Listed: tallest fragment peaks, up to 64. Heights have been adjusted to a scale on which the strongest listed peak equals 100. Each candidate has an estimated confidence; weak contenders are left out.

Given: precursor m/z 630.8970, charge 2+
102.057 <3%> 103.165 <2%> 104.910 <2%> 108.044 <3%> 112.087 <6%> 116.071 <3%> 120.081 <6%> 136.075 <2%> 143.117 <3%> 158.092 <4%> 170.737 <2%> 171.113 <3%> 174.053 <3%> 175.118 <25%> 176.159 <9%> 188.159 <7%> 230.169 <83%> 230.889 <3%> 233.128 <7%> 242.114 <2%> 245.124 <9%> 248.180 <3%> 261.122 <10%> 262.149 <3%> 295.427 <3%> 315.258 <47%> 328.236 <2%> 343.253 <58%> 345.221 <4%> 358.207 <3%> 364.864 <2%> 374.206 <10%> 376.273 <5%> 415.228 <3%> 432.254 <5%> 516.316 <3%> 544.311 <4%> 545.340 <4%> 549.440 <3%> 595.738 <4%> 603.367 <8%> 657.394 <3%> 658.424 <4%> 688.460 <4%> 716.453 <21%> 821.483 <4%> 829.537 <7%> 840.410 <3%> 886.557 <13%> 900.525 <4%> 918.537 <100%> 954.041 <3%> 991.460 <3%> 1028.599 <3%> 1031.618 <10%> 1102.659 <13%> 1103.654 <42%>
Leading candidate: [TMT6plex]-LPYLIGLSR
Est. probability: 99%
Other possibilities: none close
Error: -0.8 ppm
Share of listed intensity explained: 75%
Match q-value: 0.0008
Precursor neutral mass: 1259.779 Da
Order not shown by the fragments: none
What each peak is:
mz,ion
112.087,Imm-R-NH3
136.075,Imm-Y
143.117,int(IG-CO)
158.092,y_1-NH3
171.113,int(IG)
175.118,y_1
230.169,whole tag
233.128,int(PY-CO)
245.124,y_2-NH3
261.122,int(PY)
262.149,y_2
315.258,a_1
343.253,b_1
358.207,y_3-NH3
374.206,int(PYL)
415.228,y_4-NH3
432.254,y_4
544.311,int(PYLIG)
545.340,y_5
603.367,b_3
657.394,int(PYLIGL)
658.424,y_6
688.460,a_4
716.453,b_4
821.483,y_7
829.537,b_5
886.557,b_6
900.525,y_8-H2O
918.537,y_8

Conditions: The sample is from Nematostella vectensis. Experimental condition: material: decellularized mesoglea (extracellular matrix). Enzyme: trypsin. The measurements were made on Q Exactive.